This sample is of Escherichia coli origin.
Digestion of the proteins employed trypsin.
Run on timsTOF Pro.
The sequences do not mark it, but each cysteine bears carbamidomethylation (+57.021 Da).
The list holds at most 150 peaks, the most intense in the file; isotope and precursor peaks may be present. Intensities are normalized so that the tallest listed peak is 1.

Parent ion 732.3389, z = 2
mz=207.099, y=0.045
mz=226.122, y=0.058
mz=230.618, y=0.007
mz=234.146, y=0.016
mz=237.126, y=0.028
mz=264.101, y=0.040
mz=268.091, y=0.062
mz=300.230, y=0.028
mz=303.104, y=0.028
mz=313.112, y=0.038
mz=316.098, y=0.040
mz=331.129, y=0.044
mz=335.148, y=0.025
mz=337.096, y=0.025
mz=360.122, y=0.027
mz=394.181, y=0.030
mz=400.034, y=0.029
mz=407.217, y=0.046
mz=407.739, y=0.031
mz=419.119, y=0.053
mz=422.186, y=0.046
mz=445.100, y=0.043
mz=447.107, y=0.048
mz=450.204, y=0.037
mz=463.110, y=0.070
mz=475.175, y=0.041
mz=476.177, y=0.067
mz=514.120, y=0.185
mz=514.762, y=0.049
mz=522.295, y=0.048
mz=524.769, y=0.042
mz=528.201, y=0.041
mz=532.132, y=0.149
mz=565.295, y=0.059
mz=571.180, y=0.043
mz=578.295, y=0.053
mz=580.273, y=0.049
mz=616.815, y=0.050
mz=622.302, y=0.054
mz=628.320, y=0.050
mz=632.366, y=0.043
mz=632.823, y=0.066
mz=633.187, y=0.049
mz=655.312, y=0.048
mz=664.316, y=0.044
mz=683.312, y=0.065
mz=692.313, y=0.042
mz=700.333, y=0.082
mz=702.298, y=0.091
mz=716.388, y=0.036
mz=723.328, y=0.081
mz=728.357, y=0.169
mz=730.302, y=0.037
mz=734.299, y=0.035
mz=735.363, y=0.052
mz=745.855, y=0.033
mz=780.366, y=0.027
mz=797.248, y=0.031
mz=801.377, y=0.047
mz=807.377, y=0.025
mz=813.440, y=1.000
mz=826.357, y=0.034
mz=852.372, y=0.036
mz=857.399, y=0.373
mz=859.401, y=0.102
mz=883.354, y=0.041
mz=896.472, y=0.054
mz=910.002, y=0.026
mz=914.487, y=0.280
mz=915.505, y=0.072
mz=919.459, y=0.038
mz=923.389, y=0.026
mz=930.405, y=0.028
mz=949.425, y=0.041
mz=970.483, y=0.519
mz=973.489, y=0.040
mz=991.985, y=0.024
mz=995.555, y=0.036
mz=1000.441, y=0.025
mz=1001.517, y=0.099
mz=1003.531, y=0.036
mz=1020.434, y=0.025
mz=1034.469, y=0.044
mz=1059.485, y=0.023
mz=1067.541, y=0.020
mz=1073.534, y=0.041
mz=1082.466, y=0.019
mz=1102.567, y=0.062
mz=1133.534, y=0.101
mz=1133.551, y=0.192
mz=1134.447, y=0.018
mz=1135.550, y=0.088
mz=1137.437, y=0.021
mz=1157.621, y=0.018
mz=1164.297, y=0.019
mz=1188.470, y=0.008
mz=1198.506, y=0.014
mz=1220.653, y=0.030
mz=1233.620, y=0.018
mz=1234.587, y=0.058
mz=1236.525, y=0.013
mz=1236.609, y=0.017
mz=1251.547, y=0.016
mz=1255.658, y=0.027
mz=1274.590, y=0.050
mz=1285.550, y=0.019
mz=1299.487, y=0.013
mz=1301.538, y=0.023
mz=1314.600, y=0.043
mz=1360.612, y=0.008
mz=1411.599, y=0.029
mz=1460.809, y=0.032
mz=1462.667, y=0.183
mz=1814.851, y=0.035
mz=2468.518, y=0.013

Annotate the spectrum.
b3-H2O (313.112), b4-H2O (476.177), y5 (565.295), p-H2O²⁺ (723.328), y6 (728.357), y7 (857.399), y8 (970.483), y9 (1133.551), y10 (1234.587)

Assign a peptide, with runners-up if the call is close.
#1 NDTYLEYEAFAK [confident, 99%]